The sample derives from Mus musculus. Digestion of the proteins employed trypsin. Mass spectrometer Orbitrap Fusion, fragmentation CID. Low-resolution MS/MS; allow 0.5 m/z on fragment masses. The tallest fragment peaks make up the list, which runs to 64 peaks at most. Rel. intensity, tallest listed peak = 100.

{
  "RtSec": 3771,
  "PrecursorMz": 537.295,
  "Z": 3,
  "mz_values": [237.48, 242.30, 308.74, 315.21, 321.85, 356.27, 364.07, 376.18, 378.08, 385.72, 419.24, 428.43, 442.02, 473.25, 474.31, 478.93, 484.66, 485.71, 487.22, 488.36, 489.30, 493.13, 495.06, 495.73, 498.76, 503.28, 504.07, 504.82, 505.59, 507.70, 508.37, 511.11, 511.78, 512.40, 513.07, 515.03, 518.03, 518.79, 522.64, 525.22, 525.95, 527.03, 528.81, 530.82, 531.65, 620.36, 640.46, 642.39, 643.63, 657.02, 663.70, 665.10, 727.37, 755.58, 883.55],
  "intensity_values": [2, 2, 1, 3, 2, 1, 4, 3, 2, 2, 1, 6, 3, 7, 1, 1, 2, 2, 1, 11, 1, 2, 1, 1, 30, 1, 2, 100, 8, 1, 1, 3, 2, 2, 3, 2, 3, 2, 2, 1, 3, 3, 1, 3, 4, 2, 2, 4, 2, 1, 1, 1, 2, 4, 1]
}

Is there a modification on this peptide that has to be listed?
Yes: a TMT 6/10/11-plex tag on the N-terminus, phosphorylation on S8 and a TMT 6/10/11-plex tag on K10.

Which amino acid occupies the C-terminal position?
Lysine [K].

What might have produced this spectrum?
(tmt)-QQGVLQSS(ph)PK(tmt)
ID confidence: 0.95

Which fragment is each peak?
504.82 (prec-H3PO4(3+)), 473.25 (y2), 428.43 (y5(2+)), 642.39 (b4), 755.58 (b5), 315.21 (y4-H3PO4(2+)), 376.18 (y1), 640.46 (y3), 727.37 (y4), 474.31 (y2 13C)

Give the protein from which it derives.
Phospholipid phosphatase-related protein type 4 (Plppr4, Q7TME0), residues 587 to 596.